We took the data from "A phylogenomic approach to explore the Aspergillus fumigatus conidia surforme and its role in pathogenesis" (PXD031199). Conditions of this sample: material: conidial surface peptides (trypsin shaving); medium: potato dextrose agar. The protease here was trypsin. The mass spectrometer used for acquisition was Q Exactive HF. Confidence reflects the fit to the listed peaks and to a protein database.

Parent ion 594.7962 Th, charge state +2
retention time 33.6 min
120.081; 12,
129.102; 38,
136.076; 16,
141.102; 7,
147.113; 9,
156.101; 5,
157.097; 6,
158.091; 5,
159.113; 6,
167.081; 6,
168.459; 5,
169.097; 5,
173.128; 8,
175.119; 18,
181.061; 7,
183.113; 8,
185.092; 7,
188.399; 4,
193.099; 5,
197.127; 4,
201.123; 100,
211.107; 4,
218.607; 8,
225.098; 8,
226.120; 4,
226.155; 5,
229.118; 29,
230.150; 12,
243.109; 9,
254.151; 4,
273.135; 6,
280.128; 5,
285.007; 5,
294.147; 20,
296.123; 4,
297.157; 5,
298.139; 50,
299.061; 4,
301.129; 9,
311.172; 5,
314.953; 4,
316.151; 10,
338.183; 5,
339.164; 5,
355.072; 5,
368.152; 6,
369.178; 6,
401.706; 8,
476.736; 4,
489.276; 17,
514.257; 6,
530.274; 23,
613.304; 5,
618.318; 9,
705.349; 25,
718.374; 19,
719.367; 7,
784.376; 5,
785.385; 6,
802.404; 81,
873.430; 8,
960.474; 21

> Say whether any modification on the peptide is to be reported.
The answer is no.

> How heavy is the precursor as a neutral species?
In daltons, 1187.578, from (m/z − 1.00728) × 2.

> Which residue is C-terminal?
Lysine, K.

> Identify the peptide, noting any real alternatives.
EVSASVPNGGSGK
Confidence: 99%

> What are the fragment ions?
{"y1-H2O+": 129.10, "y1+": 147.11, "internal-VP": 197.13, "a2+": 201.12, "b2-H2O+": 211.11, "b2+": 229.12, "b3-H2O+": 298.14, "internal-VPN": 311.17, "b3+": 316.15, "b4-H2O+": 369.18, "y9++": 401.71, "y12++": 530.27, "b8+": 784.38, "y9-NH3+": 785.39, "y9+": 802.40, "y11+": 960.47}

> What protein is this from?
Carboxypeptidase (IFM53868_03740, A0ABQ1AJV9, Aspergillus udagawae), residues 449 to 461; number of other genes with the same peptide: 1.

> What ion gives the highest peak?
m/z 201.123 is due to a2+, that is, the first 2 residues (EV), charge 1+, minus CO.

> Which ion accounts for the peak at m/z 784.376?
m/z 784.376 is identified as b8+, representing the first 8 residues (EVSASVPN), charge 1+.

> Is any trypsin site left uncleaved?
None.